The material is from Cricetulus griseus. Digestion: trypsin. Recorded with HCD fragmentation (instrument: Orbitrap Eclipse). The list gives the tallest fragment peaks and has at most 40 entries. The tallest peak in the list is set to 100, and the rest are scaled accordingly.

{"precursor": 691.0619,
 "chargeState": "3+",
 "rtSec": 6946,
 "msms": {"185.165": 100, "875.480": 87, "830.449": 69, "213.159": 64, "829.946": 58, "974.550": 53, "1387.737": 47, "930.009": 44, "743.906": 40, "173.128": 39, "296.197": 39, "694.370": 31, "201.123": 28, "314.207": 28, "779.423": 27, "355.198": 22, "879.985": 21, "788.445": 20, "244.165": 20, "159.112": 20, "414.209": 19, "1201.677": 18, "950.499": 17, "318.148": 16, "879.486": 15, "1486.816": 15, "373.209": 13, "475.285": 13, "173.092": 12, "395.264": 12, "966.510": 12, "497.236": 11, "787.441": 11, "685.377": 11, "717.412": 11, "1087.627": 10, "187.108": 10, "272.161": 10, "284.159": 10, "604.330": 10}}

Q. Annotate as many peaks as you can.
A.
int. VS-CO 159.112
int. TA 173.092
int. TV-CO 173.128
a2+ 185.165
int. VS 187.108
int. TV 201.123
b2+ 213.159
int. VTA 272.161
b3-H2O+ 296.197
b3+ 314.207
int. TVTA 373.209
b4-H2O+ 395.264
y4+ 475.285
y5+ 604.330
precursor-NH3+++ 685.377
y13++ 694.370
y6+ 717.412
y14++ 743.906
y15++ 779.423
y7+ 788.445
y16++ 829.946
y16++ iso1 830.449
y8+ 875.480
y17++ 879.486
y17++ iso1 879.985
y18++ 930.009
b10-H2O+ 966.510
y9+ 974.550
y10+ 1087.627
y11+ 1201.677
y13+ 1387.737
y14+ 1486.816

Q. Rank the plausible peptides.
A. VLTVTAVGENLVSALEEAKK
Estimated probability: 90%

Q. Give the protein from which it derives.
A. Trifunctional purine biosynthetic protein adenosine-3 (Gart, G3GT56), residues 386 to 405; the same sequence is also encoded elsewhere (other genes: 1).